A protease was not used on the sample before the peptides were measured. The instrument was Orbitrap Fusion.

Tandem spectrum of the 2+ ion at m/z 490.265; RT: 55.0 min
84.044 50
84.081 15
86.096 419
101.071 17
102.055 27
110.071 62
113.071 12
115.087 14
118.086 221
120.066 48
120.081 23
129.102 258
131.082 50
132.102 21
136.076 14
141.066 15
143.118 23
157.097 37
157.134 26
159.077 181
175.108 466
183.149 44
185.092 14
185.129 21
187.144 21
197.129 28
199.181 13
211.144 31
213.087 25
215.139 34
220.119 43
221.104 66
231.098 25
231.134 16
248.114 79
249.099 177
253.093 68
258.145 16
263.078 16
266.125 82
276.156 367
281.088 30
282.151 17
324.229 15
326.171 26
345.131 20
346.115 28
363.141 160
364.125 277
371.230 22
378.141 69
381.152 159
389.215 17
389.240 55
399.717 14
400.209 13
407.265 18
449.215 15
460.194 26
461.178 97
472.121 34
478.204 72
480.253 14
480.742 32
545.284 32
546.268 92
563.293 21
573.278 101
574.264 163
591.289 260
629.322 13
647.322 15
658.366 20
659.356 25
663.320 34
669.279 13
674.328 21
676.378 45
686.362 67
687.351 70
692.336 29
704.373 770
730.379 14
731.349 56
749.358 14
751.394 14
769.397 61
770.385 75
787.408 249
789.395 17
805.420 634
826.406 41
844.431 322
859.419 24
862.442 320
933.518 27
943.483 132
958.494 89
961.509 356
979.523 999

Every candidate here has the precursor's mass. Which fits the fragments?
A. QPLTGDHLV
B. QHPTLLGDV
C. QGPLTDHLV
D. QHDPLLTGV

QHDPLLTGV, candidate D. Number of matched b and y ions: 3 for A, 3 for B, 3 for C and 11 for D.

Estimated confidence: 0.99
Assignments:
m/z 84.044: imm Q-NH3
m/z 86.096: imm L/I
m/z 101.071: a1
m/z 110.071: imm H
m/z 118.086: y1
m/z 131.082: int(TG-CO)
m/z 141.066: int(TG-H2O)
m/z 157.097: y2-H2O
m/z 159.077: int(TG)
m/z 175.108: y2
m/z 183.149: int(PL-CO)
m/z 185.092: int(DP-CO)
m/z 187.144: int(LT-CO)
m/z 197.129: int(LT-H2O)
m/z 211.144: int(PL)
m/z 213.087: int(DP)
m/z 215.139: int(LT)
m/z 248.114: b2-H2O
m/z 249.099: b2-NH3
m/z 253.093: int(HD)
m/z 258.145: y3-H2O
m/z 266.125: b2
m/z 276.156: y3
m/z 324.229: int(PLL)
m/z 326.171: int(DPL)
m/z 363.141: b3-H2O
m/z 364.125: b3-NH3
m/z 371.230: y4-H2O
m/z 381.152: b3
m/z 389.240: y4
m/z 460.194: b4-H2O
m/z 461.178: b4-NH3
m/z 478.204: b4
m/z 563.293: a5
m/z 573.278: b5-H2O
m/z 574.264: b5-NH3
m/z 591.289: b5
m/z 676.378: a6
m/z 686.362: b6-H2O
m/z 687.351: b6-NH3
m/z 704.373: b6
m/z 787.408: b7-H2O
m/z 805.420: b7
m/z 844.431: b8-H2O
m/z 862.442: b8
m/z 979.523: prec